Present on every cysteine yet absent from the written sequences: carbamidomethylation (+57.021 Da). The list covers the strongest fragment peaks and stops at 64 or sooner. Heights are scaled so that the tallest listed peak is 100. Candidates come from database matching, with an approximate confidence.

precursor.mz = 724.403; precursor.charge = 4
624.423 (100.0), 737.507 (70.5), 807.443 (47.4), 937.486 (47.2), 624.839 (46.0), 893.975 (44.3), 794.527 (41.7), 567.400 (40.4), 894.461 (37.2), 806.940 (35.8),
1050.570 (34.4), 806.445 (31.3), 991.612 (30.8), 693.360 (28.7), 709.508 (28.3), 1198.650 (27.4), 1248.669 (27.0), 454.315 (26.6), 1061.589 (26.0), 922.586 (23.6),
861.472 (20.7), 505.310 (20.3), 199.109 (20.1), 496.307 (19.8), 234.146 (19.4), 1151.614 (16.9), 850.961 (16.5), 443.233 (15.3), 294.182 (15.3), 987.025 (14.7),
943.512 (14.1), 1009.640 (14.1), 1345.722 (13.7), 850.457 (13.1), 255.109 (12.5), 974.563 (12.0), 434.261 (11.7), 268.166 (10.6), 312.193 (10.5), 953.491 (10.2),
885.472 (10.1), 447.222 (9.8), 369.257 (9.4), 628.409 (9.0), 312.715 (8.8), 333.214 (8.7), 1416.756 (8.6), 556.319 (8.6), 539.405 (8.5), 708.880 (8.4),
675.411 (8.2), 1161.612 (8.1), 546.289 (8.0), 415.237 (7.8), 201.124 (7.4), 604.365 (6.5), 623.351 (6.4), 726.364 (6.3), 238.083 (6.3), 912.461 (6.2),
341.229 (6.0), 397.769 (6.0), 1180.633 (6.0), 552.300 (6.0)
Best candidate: RIALIGLGQSVSSPVAFHSLGEAVATVSK 90%
Mods: none
Calculated monoisotopic mass: 2893.6025 Da
Share of listed intensity explained: 65%
Bond coverage: 22 of 28
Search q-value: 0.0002
Neutral mass: 2893.583 Da
Order not shown by the fragments: R1-A3, P14-V15, G21-E22, V24-A25, S28-K29
Peak labels:
internal SL 201.124
y2 234.146
internal PVA 268.166
b6^2 312.715
y3 333.214
b3 341.229
b7^2 369.257
b8^2 397.769
internal PVAF 415.237
y4 434.261
b4 454.315
b10-H2O^2 496.307
b10^2 505.310
a5 539.405
b5 567.400
y6 604.365
b6 624.423
y7 675.411
y14^2 708.880
a7 709.508
b7 737.507
b8 794.527
y16^2 806.940
y16^2 M+1 807.443
y17^2 850.457
y17^2 M+1 850.961
y9 861.472
y18^2 893.975
b9 922.586
y19^2 943.512
y10 974.563
y20^2 987.025
b10-H2O 991.612
y11 1061.589
y12-H2O 1180.633
y12 1198.650
y13 1345.722
y14 1416.756

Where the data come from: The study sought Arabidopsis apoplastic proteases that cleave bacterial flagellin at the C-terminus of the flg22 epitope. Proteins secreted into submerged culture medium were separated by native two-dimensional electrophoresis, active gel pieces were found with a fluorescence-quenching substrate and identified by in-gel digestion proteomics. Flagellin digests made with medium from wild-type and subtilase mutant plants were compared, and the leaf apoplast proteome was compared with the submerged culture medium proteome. The sample: organism: Arabidopsis thaliana; strain: Columbia; material: submerged culture medium; genotype: wild type; medium: B5 liquid medium with 1% sucrose; extract: Lys-C/trypsin digest. The peptides come from proteins digested with trypsin. Instrument used: Q Exactive. Fragmentation used: HCD.